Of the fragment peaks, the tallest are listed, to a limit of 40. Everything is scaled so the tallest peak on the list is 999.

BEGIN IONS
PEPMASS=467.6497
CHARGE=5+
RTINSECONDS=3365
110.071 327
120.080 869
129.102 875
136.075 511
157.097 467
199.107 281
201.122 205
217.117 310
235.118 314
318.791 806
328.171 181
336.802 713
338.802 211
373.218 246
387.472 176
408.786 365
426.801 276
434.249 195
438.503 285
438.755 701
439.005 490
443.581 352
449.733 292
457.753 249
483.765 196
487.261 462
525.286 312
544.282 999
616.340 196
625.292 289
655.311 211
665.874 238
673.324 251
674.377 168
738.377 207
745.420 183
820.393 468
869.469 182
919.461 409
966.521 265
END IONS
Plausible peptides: {"SPEDLERLLPHKVFEGNRPT": 0.90}
Modifications: none
Monoisotopic mass: 2333.2128 Da
Mass error: -0.3 ppm
Intensity explained: 38%
Bonds covered: 7 of 19
Source protein: Glucose-6-phosphate isomerase (GPI, P06744)
Marked peaks: 110.071 Imm-H, 120.080 Imm-F, 157.097 a2, 199.107 y2-H2O, 217.117 y2, 328.171 internal GNR, 373.218 y3, 487.261 y4, 544.282 y5, 655.311 y6-H2O, 673.324 y6, 745.420 y13-H2O(2+), 820.393 y7, 919.461 y8

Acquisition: Species sampled: Homo sapiens. Recorded for this sample: material: tumor tissue; clinical group: clear cell renal cell carcinoma; extract: HLA class II peptides (Tü39 and L243 immunoprecipitation). Measurement was carried out with no protease digestion. The spectra come from LTQ Orbitrap, and fragmentation was by HCD.